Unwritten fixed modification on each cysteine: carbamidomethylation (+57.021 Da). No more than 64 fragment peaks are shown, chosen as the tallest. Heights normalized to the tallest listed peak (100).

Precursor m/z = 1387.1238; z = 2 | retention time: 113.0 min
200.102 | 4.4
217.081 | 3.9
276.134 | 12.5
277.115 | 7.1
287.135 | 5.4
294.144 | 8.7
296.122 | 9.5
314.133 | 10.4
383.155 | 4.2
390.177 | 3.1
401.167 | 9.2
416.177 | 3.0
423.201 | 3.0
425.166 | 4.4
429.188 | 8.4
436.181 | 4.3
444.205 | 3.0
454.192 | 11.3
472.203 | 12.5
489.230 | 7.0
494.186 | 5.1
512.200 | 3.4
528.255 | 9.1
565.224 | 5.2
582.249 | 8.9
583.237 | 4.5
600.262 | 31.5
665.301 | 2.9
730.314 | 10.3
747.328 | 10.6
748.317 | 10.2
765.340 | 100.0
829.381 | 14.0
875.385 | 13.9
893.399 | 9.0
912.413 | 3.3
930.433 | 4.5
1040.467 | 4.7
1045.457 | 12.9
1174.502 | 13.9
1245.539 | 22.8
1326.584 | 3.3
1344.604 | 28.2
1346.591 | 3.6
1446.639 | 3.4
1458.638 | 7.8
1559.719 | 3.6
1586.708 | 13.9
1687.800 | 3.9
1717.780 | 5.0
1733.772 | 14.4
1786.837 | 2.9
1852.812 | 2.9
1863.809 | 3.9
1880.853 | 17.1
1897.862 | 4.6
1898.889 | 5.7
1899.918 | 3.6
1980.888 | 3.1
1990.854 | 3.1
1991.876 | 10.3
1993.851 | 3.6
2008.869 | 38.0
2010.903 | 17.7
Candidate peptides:
- YQHVSDVTDEAVNQFFQPSESAQF	confident
Chemical formula: C123H173N31O43 | Precursor mass error: +1.0 ppm | Matched intensity: 74% | Backbone bonds with an ion: 15 of 23 | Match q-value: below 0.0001 | Protein's organism: Bacillus atrophaeus
Peak labels:
AQ internal: 200.102
TD internal: 217.081
y2-H2O: 276.134
y2-NH3: 277.115
SAQ internal: 287.135
y2: 294.144
PSE-H2O internal: 296.122
PSE internal: 314.133
NQF internal: 390.177
PSES internal: 401.167
ESAQ internal: 416.177
QFF internal: 423.201
b3: 429.188
PSESA internal: 472.203
b4: 528.255
PSESAQ internal: 600.262
b6: 730.314
y7-H2O: 747.328
y7-NH3: 748.317
y7: 765.340
b7: 829.381
y8-H2O: 875.385
y8: 893.399
b8-H2O: 912.413
b8: 930.433
y9: 1040.467
b9: 1045.457
b10: 1174.502
b11: 1245.539
b12-H2O: 1326.584
b12: 1344.604
b13: 1458.638
b14: 1586.708
b15: 1733.772
b16-NH3: 1863.809
b16: 1880.853
b17-NH3: 1991.876

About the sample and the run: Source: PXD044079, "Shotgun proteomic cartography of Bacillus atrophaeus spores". Organism: Bacillus atrophaeus ATCC 9372. Sample details: strain: ATCC 9372; material: spores; extract: SDS-PAGE single band, trypsin digest. Proteolysis: trypsin. Instrument = Q Exactive HF.